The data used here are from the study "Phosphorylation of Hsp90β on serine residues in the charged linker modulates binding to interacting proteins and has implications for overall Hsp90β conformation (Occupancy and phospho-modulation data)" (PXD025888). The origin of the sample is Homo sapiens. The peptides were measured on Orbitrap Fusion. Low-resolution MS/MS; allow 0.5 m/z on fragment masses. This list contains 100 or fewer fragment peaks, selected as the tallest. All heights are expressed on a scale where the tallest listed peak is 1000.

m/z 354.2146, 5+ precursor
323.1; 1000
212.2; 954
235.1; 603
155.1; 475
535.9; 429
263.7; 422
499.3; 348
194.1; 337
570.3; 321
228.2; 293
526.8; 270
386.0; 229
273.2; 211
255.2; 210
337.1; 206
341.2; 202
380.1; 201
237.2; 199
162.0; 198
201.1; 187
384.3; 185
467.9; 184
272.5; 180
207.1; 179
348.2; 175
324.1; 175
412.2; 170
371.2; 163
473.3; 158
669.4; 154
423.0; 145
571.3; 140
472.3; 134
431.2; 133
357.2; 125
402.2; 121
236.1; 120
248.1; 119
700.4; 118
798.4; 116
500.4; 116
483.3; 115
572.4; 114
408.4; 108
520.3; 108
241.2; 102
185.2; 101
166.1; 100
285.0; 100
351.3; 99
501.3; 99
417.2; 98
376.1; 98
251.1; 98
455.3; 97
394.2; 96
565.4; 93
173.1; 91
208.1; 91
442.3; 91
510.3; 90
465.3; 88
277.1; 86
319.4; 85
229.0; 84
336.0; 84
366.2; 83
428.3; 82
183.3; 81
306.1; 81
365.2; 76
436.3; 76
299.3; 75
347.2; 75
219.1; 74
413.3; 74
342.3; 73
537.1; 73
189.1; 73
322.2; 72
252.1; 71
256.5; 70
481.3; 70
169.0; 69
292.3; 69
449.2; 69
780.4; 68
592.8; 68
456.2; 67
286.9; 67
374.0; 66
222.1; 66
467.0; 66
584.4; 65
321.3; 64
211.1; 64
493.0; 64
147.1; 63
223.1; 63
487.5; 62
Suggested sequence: K[Label:13C(6)15N(2)]K[Label:13C(6)15N(2)]EVAGAK[Label:13C(6)15N(2)]PHITAAEGK[Label:13C(6)15N(2)] (0.99)
PTMs: a heavy SILAC label on K1, a heavy SILAC label on K2, a heavy SILAC label on K8 and a heavy SILAC label on K17
Formula: C52[13C]24H131N15[15N]8O23
Monoisotopic mass: 1766.0356 Da
Bond coverage: 10 of 16
Protein match: MICOS complex subunit MIC60 (IMMT, Q16891)
Neutral mass: 1766.037 Da
Order taken from the database: V4-G6, K8-H10, T12-A13
Explained peaks: 155.1: y1+ +K[Label:13C(6)15N(2)], 212.2: y2+ +G, 341.2: y3+ +E, 412.2: y4+ +A, 584.4: y6+ +TA, 570.3: y11++, 499.3: y15+++, 273.2: b2+ +K[Label:13C(6)15N(2)]K[Label:13C(6)15N(2)], 402.2: b3+ +E, 700.4: b7+, 535.9: b10++ +K[Label:13C(6)15N(2)]PH, 194.1: y2-H2O+, 255.2: b2-H2O+, 384.3: b3-H2O+, 483.3: y5+ or b4-H2O+